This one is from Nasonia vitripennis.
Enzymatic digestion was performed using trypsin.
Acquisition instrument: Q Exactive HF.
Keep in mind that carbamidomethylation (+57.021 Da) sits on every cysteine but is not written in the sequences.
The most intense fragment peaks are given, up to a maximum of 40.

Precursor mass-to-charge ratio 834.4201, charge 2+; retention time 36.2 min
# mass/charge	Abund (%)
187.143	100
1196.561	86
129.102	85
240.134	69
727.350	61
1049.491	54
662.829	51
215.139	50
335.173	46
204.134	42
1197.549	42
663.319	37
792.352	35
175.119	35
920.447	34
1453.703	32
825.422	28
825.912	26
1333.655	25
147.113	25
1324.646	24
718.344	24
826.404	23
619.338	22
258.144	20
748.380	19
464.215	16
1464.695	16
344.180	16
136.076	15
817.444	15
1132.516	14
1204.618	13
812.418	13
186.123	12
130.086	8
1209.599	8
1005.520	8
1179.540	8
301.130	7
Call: TIEKFEKEAQEMGK (confident)
Theoretical neutral mass: 1666.8236 Da | Mass error: +1.2 ppm | Bond coverage: 11 of 13 | Residues the ladder does not order: T1-I2, A9-Q10
What each peak is:
| m/z | ion |
|---|---|
| 147.113 | y1 |
| 204.134 | y2 |
| 335.173 | y3 |
| 464.215 | y4 |
| 663.319 | y6 |
| 792.352 | y7 |
| 920.447 | y8 |
| 1049.491 | y9 |
| 1196.561 | y10 |
| 1324.646 | y11 |
| 662.829 | y11++ |
| 1453.703 | y12 |
| 727.350 | y12++ |
| 215.139 | b2 |
| 344.180 | b3 |
| 619.338 | b5 |
| 748.380 | b6 |
| 1005.520 | b8 |
| 1204.618 | b10 |
| 1333.655 | b11 |
| 1464.695 | b12 |
| 129.102 | y1-H2O |
| 130.086 | y1-NH3 |
| 186.123 | y2-H2O |
| 1179.540 | y10-NH3 |
| 718.344 | y12-H2O++ |
| 187.143 | a2 |
| 825.422 | precursor-H2O++ |
| 825.912 | precursor-NH3++ |
| 240.134 | int EK-H2O |
| 258.144 | int EK |